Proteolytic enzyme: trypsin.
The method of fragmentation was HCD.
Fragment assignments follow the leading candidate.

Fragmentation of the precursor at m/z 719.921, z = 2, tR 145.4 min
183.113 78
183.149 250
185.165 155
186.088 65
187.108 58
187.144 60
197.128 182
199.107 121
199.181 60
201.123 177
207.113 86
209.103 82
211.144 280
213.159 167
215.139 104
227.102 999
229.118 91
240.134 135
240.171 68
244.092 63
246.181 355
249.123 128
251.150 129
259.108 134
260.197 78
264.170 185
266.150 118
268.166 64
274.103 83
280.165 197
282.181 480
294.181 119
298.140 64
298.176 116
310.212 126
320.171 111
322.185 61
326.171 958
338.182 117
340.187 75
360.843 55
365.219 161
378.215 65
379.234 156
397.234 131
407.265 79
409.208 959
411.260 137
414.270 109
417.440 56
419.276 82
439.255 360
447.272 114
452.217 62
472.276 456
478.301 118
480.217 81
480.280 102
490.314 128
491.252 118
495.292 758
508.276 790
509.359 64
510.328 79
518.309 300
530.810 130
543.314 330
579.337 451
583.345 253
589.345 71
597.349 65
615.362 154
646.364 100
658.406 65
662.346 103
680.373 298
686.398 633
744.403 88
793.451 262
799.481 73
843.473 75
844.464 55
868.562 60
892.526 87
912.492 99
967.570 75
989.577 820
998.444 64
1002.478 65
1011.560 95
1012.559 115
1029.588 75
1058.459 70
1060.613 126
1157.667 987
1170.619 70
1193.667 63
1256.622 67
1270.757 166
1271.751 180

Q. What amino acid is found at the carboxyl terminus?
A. It is lysine (K).

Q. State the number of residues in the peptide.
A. Peptide length = 14 residues.

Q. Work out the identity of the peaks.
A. 246.181 (y2 +VK), 472.276 (y4 +PE), 543.314 (y5 +A), 680.373 (y6 +H), 793.451 (y7 +L), 397.234 (y7++), 892.526 (y8 +V), 989.577 (y9 +P), 495.292 (y9++), 1060.613 (y10 +A), 530.810 (y10++), 1157.667 (y11 +P), 579.337 (y11++), 1270.757 (y12 +L), 282.181 (b3 +APL), 379.234 (b4 +P), 967.570 (b10), 1193.667 (b12 +PE), 264.170 (b3-H2O), 266.150 (int. PAP), 268.166 (int. APV), 298.140 (int. APE), 310.212 (int. PVL), 322.185 (int. LHA), 326.171 (int. PEV), 365.219 (int. PAPV), 447.272 (int. PVLH), 478.301 (int. PAPVL), 518.309 (int. PVLHA), 615.362 (int. PAPVLH), 1271.751 (y12 iso1)

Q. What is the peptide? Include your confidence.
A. APLPAPVLHAPEVK [firm]